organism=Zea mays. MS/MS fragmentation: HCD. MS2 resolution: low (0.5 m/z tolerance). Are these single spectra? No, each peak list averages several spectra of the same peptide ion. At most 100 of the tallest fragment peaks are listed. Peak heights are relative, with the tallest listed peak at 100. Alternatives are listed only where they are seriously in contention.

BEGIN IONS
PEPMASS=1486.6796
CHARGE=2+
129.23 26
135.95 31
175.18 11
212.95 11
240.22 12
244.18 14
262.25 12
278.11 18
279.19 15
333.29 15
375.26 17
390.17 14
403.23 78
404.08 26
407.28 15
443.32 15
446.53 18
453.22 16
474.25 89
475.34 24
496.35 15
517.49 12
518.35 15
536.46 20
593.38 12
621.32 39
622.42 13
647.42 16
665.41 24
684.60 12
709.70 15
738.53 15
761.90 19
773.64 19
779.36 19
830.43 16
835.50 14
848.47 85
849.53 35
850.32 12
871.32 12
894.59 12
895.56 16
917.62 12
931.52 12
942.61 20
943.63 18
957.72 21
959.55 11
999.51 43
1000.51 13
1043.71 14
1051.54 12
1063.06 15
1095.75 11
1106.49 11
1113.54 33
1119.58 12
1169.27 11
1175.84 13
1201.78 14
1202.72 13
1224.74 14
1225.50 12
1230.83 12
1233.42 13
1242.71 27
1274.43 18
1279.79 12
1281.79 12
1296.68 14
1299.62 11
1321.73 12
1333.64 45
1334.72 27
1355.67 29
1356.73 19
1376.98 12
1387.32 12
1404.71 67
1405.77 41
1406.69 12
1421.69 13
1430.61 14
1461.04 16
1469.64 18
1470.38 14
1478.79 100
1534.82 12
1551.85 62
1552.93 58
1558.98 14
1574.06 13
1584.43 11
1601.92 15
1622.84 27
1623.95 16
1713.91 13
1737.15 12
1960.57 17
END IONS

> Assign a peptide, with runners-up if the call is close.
{"QQYAFNIFSHNAPVLENGYNEEEMK": "99%"}

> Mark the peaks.
129.23 is y1-H2O | 240.22 is b2-NH3 | 403.23 is b3-NH3 | 404.08 is b3-NH3 iso1 | 407.28 is y3 | 474.25 is b4-NH3 | 475.34 is b4-NH3 iso1 | 518.35 is y4-H2O | 536.46 is y4 | 621.32 is b5-NH3 | 622.42 is b5-NH3 iso1 | 647.42 is y5-H2O | 665.41 is y5 | 779.36 is y6 | 848.47 is b7-NH3 | 849.53 is b7-NH3 iso1 | 942.61 is y7 | 999.51 is y8 | 1000.51 is y8 iso1 | 1113.54 is y9 | 1242.71 is y10 | 1333.64 is b11-NH3 | 1334.72 is b11-NH3 iso1 | 1355.67 is y11 | 1356.73 is y11 iso1 | 1404.71 is b12-NH3 or b24-H2O++ | 1421.69 is b12 | 1534.82 is y13-NH3 | 1551.85 is y13 | 1552.93 is y13 iso1 | 1622.84 is y14 | 1623.95 is y14 iso1 | 1713.91 is b15-NH3

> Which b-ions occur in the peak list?
b12.